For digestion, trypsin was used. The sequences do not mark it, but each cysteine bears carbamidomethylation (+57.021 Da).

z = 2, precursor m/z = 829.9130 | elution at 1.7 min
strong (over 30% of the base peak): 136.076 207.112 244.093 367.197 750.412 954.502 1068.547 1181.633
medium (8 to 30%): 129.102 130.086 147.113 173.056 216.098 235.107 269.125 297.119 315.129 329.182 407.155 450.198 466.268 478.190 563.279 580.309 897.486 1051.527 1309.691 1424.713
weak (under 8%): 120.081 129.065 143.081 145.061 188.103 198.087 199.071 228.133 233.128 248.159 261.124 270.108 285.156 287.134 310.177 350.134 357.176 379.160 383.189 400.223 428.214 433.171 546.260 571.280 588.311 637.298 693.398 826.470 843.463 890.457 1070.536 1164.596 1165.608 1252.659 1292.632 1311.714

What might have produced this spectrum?
YAN(+0.98)GALNGFGLNVGYK (0.99)

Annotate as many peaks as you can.
imm. F: 120.081
int. GA: 129.065
y(1)-H2O: 129.102
y(1)-NH3: 130.086
imm. Y: 136.076
int. N(+0.98)G-CO: 145.061
y(1): 147.113
int. N(+0.98)G: 173.056
a(2): 207.112
int. LN: 228.133
b(2): 235.107
int. AN(+0.98)G: 244.093
int. LNG: 285.156
y(2): 310.177
int. AN(+0.98)GA: 315.129
b(3): 350.134
int. N(+0.98)GAL: 357.176
y(3): 367.197
a(4): 379.160
b(4): 407.155
a(5): 450.198
y(4): 466.268
b(5): 478.190
y(5)-NH3: 563.279
y(5): 580.309
y(6): 693.398
y(7): 750.412
y(8): 897.486
y(9): 954.502
y(10)-NH3: 1051.527
y(10): 1068.547
y(11)-NH3: 1164.596
y(11)-NH3 13C: 1165.608
y(11): 1181.633
y(12): 1252.659
b(13): 1292.632
y(13): 1309.691
y(14): 1424.713

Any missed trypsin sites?
It has none.

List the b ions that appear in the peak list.
b2, b3, b4, b5 and b13.